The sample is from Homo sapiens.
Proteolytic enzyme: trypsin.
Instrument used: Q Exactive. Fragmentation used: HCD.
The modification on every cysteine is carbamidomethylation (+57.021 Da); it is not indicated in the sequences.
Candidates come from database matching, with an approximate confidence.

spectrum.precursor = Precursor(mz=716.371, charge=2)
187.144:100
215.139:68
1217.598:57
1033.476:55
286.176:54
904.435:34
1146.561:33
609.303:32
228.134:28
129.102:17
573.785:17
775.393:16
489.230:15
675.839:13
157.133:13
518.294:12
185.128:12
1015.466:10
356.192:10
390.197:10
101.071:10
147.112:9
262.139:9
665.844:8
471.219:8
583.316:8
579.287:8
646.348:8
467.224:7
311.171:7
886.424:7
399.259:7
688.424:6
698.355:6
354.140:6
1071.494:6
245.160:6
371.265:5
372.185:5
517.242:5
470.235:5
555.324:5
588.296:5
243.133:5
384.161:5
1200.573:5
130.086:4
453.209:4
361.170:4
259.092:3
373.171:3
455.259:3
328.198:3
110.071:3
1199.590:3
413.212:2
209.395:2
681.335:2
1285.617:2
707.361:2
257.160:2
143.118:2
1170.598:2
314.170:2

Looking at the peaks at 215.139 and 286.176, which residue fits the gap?
The gap equals 71.037 and corresponds to alanine (A), which has a residue mass of 71.037.

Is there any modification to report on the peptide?
No reportable modification.

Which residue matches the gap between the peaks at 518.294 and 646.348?
Taking the difference yields 128.054, in agreement with glutamine (Q), residue mass 128.059.

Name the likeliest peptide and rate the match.
TLALEEEQKQDK - confident, 99%

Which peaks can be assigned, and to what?
y1 at 147.112, y2 at 262.139, y3 at 390.197, y4 at 518.294, y5 at 646.348, y6 at 775.393, y7 at 904.435, y8 at 1033.476, y8(2+) at 517.242, y9 at 1146.561, y9(2+) at 573.785, y10 at 1217.598, y10(2+) at 609.303, y11(2+) at 665.844, b2 at 215.139, b3 at 286.176, b4 at 399.259, b10 at 1170.598, b11 at 1285.617, y1-H2O at 129.102, y1-NH3 at 130.086, y3-H2O at 372.185, y3-NH3 at 373.171, y7-H2O at 886.424, y8-H2O at 1015.466, y10-H2O at 1199.590, y10-NH3 at 1200.573, a2 at 187.144, a4 at 371.265, parent-H2O(2+) at 707.361, LA-CO internal at 157.133, LA internal at 185.128, LE internal at 243.133, QK internal at 257.160, EE internal at 259.092, ALE internal at 314.170, imm. Q at 101.071

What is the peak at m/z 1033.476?
m/z 1033.476: y8, the last 8 residues (EEEQKQDK), charge 1+.

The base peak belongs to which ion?
What appears at m/z 187.144 is a2, namely the first 2 residues (TL), charge 1+, minus CO.

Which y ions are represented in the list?
y1, y2, y3, y4, y5, y6, y7, y8, y9, y10 and y11.